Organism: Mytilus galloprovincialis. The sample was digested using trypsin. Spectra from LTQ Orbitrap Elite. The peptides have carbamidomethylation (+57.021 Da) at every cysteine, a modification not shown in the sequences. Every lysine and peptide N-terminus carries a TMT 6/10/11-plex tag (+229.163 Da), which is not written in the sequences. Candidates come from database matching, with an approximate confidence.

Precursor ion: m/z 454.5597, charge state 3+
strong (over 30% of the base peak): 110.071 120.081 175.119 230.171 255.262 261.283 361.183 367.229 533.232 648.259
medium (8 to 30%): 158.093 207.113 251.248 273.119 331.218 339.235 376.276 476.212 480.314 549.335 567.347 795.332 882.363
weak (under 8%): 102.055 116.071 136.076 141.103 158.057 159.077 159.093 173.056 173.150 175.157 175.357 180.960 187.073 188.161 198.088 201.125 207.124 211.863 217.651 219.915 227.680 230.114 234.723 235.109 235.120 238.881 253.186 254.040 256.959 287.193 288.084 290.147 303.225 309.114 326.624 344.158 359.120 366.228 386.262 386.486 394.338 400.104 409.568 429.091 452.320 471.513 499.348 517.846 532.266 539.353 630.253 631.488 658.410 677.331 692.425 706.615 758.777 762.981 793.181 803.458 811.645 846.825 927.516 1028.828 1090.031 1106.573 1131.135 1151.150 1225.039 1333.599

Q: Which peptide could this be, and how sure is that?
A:
1. HLSFDGDADR (confidence 99%)

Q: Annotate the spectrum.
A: 367.229 b(1), 230.171 tag ion, 120.081 Imm-F, 533.232 y(5), 175.119 y(1), 648.259 y(6), 361.183 y(3), 110.071 Imm-H, 480.314 b(2), 339.235 a(1), 567.347 b(3), 795.332 y(7), 207.113 int SF-CO, 273.119 y(2)-NH3, 882.363 y(8), 549.335 b(3)-H2O, 158.093 y(1)-NH3, 476.212 y(4), 539.353 a(3), 159.077 int DA-CO, 344.158 y(3)-NH3, 290.147 y(2), 288.084 int DGD, 452.320 a(2), 173.056 int DG, 187.073 int DA, 630.253 y(6)-H2O, 201.125 int LS, 359.120 int DGDA, 235.109 int SF